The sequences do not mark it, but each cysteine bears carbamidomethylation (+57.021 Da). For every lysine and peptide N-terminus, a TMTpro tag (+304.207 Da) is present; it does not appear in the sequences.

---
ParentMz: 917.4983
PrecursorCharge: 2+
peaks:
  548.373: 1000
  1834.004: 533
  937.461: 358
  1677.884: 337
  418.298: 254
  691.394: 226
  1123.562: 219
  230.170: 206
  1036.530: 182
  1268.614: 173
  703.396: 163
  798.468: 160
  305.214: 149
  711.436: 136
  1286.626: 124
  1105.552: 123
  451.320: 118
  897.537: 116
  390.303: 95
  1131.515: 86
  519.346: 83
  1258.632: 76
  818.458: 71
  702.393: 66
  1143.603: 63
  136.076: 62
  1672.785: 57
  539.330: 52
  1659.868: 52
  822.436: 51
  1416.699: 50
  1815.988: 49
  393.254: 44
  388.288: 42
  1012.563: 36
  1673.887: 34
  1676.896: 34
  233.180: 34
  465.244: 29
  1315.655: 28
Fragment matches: 451.320 = y1+, 548.373 = y2+, 711.436 = y3+, 798.468 = y4+, 897.537 = y5+, 1012.563 = y6+, 1143.603 = y7+, 1258.632 = y8+, 1315.655 = y9+, 1416.699 = y10+, 418.298 = b1+, 519.346 = b2+, 691.394 = b4+, 822.436 = b5+, 937.461 = b6+, 1036.530 = b7+, 1123.562 = b8+, 1286.626 = b9+, 1105.552 = b8-H2O+, 1268.614 = b9-H2O+, 390.303 = a1+, 136.076 = imm(Y), 305.214 = whole tag
Interpretation: LTGDMDVSYPK, high, 99%
Modified residues: only the fixed ones; Formula: C69[13C]14H134N14[15N]4O25S; Backbone bonds with an ion: 10 of 10; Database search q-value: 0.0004; Protein: LOW QUALITY PROTEIN: neuroblast differentiation-associated protein AHNAK-like (LOC103063636, A0A9F5N5L0); Protein positions: 169-179

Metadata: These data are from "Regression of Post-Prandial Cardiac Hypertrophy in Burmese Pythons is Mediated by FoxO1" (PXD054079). The sample was sourced from Python bivittatus. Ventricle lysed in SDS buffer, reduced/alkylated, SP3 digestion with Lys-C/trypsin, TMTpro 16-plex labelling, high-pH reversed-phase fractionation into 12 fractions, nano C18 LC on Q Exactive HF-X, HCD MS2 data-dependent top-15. Sample conditions: material: heart ventricle tissue; mixed: pooled feeding timepoints (TMT multiplex). For digestion, trypsin was used. These spectra were measured on Q Exactive HF-X. Fragment peaks have been charge-reduced to 1+ wherever their charge could be determined.